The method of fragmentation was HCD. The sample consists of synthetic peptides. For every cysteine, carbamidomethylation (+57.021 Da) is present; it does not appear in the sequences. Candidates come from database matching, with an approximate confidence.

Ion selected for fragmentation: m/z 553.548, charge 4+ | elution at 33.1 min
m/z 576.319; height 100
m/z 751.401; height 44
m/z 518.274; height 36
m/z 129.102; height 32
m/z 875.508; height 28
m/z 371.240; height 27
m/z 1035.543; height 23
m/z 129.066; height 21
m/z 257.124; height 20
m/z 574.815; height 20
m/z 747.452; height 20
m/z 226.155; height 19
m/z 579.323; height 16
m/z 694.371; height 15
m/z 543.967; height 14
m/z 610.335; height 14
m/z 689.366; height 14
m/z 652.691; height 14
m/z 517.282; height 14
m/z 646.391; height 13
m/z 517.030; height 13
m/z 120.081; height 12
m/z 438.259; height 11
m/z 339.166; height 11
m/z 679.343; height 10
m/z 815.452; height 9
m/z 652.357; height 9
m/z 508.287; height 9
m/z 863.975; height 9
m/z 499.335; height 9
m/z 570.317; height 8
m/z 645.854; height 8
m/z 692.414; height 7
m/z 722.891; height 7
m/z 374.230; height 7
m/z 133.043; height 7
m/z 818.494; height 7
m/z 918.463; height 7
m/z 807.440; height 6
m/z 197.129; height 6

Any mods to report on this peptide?
No modifications to list.

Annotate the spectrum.
371.24 = y3 +PVR, 499.34 = y4 +K, 747.45 = y6 +TF, 374.23 = y6++, 818.49 = y7 +A, 875.51 = y8 +G, 438.26 = y8++, 1035.54 = y9 +C, 518.27 = y9++, 574.82 = y10++ +L, 610.34 = y11++ +A, 645.85 = y12++ +A, 722.89 = y14++ +GP, 751.40 = y15++ +G, 815.45 = y16++ +K, 543.97 = y16+++, 863.98 = y17++ +P, 576.32 = y17+++, 652.36 = y19+++ +LD, 129.07 = b2 +GA, 257.12 = b3 +Q, 197.13 = PV internal, 226.16 = PK internal, 508.29 = PKGGPA internal, 120.08 = immonium F, 133.04 = immonium C(cam), 652.69 = y19+++ M+1

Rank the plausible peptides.
GAQLDPKGGPAALCGATFKPVR (confident, 99%)

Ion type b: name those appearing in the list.
b2 and b3.

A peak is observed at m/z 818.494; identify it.
It is y7 at m/z 818.494: the last 7 residues (ATFKPVR), charge 1+.

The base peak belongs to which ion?
The identity of the m/z 576.319 peak is y17+++: the last 17 residues (PKGGPAALCGATFKPVR), charge 3+.

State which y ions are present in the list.
y3, y4, y6, y7, y8, y9, y10, y11, y12, y14, y15, y16, y17 and y19.